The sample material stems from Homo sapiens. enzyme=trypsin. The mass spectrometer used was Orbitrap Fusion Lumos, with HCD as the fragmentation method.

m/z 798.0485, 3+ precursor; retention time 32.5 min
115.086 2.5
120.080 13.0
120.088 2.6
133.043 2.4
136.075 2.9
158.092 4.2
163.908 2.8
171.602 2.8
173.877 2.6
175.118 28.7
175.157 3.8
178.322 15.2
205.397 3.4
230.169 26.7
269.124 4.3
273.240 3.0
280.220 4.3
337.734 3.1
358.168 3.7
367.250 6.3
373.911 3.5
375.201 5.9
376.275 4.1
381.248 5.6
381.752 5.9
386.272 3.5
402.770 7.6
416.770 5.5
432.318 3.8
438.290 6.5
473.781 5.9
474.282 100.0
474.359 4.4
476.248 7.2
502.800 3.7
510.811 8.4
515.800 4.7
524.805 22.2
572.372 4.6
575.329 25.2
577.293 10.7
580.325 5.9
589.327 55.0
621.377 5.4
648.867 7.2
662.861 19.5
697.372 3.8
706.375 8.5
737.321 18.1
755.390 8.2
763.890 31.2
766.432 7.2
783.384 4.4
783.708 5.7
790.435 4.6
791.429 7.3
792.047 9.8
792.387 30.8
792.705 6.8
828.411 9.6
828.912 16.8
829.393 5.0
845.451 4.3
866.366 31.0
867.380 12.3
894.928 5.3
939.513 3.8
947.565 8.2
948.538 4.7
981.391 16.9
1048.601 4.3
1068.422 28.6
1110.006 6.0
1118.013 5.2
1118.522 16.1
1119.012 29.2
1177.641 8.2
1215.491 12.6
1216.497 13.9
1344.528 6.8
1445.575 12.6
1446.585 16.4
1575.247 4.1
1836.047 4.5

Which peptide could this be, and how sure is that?
[+229.1629]-K[+229.1629]SSADTEFSDEC[+57.0215]TTAER, 99%

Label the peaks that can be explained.
120.080 Imm-F, 133.043 Imm-C(cam), 158.092 y1-NH3+, 175.118 y1+, 230.169 whole tag, 337.734 b2++, 358.168 y3-NH3+, 375.201 y3+, 381.248 b3++, 416.770 b4++, 474.282 b5++, 476.248 y4+, 515.800 b6-H2O++, 524.805 b6++, 577.293 y5+, 580.325 b7-H2O++, 589.327 b7++, 662.861 b8++, 697.372 b9-H2O++, 706.375 b9++, 737.321 y6+, 763.890 b10++, 792.047 prec-H2O+++, 828.411 b11++, 828.912 b11++ iso1, 866.366 y7+, 947.565 b5+, 981.391 y8+, 1048.601 b6+, 1068.422 y9+, 1177.641 b7+, 1215.491 y10+, 1216.497 y10+ iso1, 1344.528 y11+, 1445.575 y12+, 1446.585 y12+ iso1

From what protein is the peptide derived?
3'-5' RNA helicase YTHDC2 (YTHDC2, Q9H6S0), residues 1200 to 1216.